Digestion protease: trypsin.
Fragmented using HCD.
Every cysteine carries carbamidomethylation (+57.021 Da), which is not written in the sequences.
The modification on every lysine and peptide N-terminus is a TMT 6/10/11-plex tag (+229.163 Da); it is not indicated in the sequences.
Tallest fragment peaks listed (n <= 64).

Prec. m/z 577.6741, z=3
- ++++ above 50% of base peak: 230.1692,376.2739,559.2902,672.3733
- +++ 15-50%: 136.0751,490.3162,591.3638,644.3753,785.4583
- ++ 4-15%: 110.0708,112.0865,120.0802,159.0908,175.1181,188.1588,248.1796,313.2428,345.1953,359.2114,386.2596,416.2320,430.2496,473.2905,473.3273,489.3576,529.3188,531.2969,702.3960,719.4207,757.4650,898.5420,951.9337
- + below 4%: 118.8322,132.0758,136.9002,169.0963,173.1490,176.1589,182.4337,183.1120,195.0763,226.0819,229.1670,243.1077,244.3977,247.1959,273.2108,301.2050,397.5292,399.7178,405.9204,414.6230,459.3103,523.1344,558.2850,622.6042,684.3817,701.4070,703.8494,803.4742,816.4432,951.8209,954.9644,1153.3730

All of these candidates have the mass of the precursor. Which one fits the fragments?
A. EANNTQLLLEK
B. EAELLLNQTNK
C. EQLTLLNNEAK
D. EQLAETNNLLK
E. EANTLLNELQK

B, EAELLLNQTNK. For the b and y ions, the match counts are 3 for A, 10 for B, 3 for C, 3 for D and 3 for E.

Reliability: secure
Marked peaks:
230.17	cleaved tag
243.11	internal NQ
359.21	b1
376.27	y1
430.25	b2
473.29	y2-NH3
490.32	y2
531.30	a3
559.29	b3
591.36	y3
644.38	a4
672.37	b4
701.41	y4-H2O
702.40	y4-NH3
719.42	y4
757.47	a5
785.46	b5
816.44	y5-NH3
898.54	b6